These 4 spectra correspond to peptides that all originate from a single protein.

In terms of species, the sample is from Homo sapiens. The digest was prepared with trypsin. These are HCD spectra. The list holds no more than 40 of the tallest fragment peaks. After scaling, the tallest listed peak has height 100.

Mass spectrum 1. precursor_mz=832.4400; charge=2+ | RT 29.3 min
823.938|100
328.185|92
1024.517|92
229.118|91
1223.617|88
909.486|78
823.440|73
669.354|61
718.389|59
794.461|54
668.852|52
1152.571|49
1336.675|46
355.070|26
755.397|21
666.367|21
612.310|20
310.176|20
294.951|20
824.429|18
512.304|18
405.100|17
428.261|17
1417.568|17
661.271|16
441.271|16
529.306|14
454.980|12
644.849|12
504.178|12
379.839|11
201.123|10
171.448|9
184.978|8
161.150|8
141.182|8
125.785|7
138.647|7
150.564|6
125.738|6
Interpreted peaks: 428.26 is y4; 529.31 is y5; 666.37 is y6; 794.46 is y7; 909.49 is y8; 1024.52 is y9; 1152.57 is y10; 1223.62 is y11; 612.31 is y11(2+); 1336.68 is y12; 668.85 is y12(2+); 718.39 is y13(2+); 229.12 is b2; 328.19 is b3; 441.27 is b4; 512.30 is b5; 755.40 is b7; 310.18 is b3-H2O; 201.12 is a2; 823.44 is precursor-H2O(2+); 823.94 is precursor-NH3(2+); 669.35 is y12(2+) 13C
Putative IDs:
  EVVIAQN(deam)DKHTGPVR - confident

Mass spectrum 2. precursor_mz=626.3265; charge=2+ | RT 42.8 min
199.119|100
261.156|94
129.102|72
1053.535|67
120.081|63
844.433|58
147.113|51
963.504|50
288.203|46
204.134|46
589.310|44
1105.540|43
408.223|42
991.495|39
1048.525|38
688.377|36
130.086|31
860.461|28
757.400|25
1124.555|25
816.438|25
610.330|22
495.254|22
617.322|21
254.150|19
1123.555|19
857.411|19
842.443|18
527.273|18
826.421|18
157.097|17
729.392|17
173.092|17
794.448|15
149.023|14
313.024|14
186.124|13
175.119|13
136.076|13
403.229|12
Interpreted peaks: 147.11 is y1; 204.13 is y2; 261.16 is y3; 408.22 is y4; 495.25 is y5; 857.41 is y9; 1053.54 is y11; 527.27 is y11(2+); 199.12 is b1; 610.33 is b6; 757.40 is b7; 844.43 is b8; 991.50 is b9; 1048.53 is b10; 1105.54 is b11; 129.10 is y1-H2O; 130.09 is y1-NH3; 186.12 is y2-H2O; 826.42 is b8-H2O; 816.44 is a8; 963.50 is a9; 617.32 is precursor-H2O(2+); 157.10 is VG internal; 254.15 is PVG internal; 120.08 is imm F
Putative IDs:
  (ac)-RPVGASFSFGGK - confident

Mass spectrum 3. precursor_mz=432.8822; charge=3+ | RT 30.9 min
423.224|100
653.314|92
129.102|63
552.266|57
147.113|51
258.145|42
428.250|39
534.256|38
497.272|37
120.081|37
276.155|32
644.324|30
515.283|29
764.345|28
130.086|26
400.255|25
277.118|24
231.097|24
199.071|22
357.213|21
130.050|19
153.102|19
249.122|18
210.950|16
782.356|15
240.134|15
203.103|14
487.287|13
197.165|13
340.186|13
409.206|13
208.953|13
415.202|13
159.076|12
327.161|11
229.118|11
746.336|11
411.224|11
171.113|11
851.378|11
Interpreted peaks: 147.11 is y1; 276.16 is y2; 423.22 is y3; 552.27 is y4; 653.31 is y5; 327.16 is y5(2+); 782.36 is y6; 357.21 is b3; 428.25 is b4; 515.28 is b5; 258.15 is b5(2+); 644.32 is b6; 129.10 is y1-H2O; 130.09 is y1-NH3; 534.26 is y4-H2O; 764.35 is y6-H2O; 851.38 is y7-H2O; 340.19 is b3-NH3; 411.22 is b4-NH3; 497.27 is b5-H2O; 400.26 is a4; 487.29 is a5; 159.08 is AS internal; 203.10 is Q(deam)T-CO internal; 229.12 is ID internal; 231.10 is Q(deam)T internal; 249.12 is EF-CO internal; 277.12 is EF internal; 120.08 is imm F
Putative IDs:
  KIDASQ(deam)TEFEK - confident

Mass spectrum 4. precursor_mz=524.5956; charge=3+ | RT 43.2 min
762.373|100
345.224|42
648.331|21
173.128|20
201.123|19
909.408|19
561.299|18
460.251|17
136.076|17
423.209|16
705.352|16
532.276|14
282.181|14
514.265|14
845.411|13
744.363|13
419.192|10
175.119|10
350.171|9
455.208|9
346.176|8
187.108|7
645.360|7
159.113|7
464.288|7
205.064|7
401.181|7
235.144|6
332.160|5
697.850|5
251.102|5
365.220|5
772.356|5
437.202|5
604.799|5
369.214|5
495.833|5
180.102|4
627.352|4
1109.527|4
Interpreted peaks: 175.12 is y1; 345.22 is y3; 460.25 is y4; 561.30 is y5; 648.33 is y6; 705.35 is y7; 762.37 is y8; 909.41 is y9; 455.21 is y9(2+); 1109.53 is y11; 201.12 is b2; 744.36 is y8-H2O; 845.41 is y9-CH4SO; 423.21 is y9-CH4SO(2+); 282.18 is b3-H2O; 532.28 is b5-H2O; 645.36 is b6-H2O; 173.13 is a2; 159.11 is SV-CO internal; 187.11 is SV internal; 205.06 is M(ox)G internal; 251.10 is YS internal; 332.16 is SVY-H2O internal; 350.17 is SVY internal; 437.20 is SVYS internal; 136.08 is imm Y
Putative IDs:
  ISVYSIM(ox)GGSTDGLR - confident

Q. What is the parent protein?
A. Protein transport protein Sec31A (SEC31A, O94979).

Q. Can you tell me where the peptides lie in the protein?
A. EVVIAQNDKHTGPVR (112-126), ISVYSIMGGSTDGLR (328-342), RPVGASFSFGGK (392-403), KIDASQTEFEK (461-471).

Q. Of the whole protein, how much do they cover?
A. covered=53; length=1220 residues; coverage=4%